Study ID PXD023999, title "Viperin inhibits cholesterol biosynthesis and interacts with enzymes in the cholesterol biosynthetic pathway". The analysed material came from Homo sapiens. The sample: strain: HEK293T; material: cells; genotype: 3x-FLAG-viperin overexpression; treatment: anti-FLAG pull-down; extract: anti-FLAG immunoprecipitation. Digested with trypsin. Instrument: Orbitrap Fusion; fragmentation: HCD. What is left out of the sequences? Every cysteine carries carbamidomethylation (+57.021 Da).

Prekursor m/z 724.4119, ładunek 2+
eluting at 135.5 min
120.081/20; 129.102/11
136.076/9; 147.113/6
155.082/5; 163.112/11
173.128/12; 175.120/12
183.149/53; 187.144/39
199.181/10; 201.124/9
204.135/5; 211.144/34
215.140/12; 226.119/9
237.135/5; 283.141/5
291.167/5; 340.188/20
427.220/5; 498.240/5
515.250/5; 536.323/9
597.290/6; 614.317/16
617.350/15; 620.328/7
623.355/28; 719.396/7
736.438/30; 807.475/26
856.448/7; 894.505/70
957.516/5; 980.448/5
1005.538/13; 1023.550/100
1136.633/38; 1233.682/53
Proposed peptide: TLPLESALSFTIR
Probability: 0.99
Mods: none | Molecular formula: C66H110N16O20 | Precursor error: +0.7 ppm | Bonds covered: 9 of 12 | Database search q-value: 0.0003 | Protein: Patatin-like phospholipase domain-containing protein 2 (PNPLA2, Q96AD5) | Protein positions: 339-351 | Cleavage: one end was not made by the enzyme
Identified fragments: y1 175.120, y4 536.323, y5 623.355, y6 736.438, y7 807.475, y8 894.505, y9 1023.550, y10 1136.633, y11 1233.682, y11^2 617.350, b2 215.140, y9-H2O 1005.538, a2 187.144, internal LS-CO 173.128, internal LP-CO 183.149, internal LS 201.124, internal LP 211.144, internal PLE 340.188, internal PLES 427.220, Imm-F 120.081